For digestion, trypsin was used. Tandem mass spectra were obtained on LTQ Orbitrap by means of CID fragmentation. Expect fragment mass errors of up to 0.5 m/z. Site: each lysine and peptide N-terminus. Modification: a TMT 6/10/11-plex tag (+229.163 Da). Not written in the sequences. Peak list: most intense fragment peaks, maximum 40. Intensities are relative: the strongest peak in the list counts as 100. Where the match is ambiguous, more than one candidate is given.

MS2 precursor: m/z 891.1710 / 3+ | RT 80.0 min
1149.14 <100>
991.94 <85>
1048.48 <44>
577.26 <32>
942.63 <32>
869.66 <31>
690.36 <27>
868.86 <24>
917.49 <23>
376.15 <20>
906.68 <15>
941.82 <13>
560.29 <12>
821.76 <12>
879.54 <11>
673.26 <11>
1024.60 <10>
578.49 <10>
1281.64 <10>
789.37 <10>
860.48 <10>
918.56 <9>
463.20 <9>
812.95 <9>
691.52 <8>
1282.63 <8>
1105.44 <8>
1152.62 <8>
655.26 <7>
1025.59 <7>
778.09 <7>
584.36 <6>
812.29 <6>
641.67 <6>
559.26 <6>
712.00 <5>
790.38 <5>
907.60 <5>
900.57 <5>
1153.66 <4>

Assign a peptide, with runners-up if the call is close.
QLLAQQLGAESADSIGAVLNSK
How sure: 99%

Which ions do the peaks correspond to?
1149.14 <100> ?
991.94 <85> b18^2+
1048.48 <44> b19^2+
577.26 <32> y3
942.63 <32> ?
869.66 <31> ?
690.36 <27> y4
868.86 <24> b15-H2O^2+
917.49 <23> y7
376.15 <20> y1
906.68 <15> b16^2+
941.82 <13> b17^2+
560.29 <12> y3-NH3
821.76 <12> b14^2+
879.54 <11> ?
673.26 <11> y4-NH3
1024.60 <10> b7
578.49 <10> ?
1281.64 <10> b10
789.37 <10> y5
860.48 <10> y6
918.56 <9> y7 13C
463.20 <9> y2
812.95 <9> ?
691.52 <8> y4 13C
1282.63 <8> b10 13C
1105.44 <8> ?
1152.62 <8> b9
655.26 <7> b4
1025.59 <7> b7 13C
778.09 <7> b13^2+
584.36 <6> b3
812.29 <6> b14-H2O^2+
641.67 <6> ?
559.26 <6> ?
712.00 <5> ?
790.38 <5> y5 13C
907.60 <5> ?
900.57 <5> y7-NH3
1153.66 <4> b9 13C

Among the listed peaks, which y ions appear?
y1, y2, y3, y4, y5, y6 and y7.

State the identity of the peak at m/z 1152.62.
m/z 1152.62 is b9: the first 9 residues (QLLAQQLGA), charge 1+.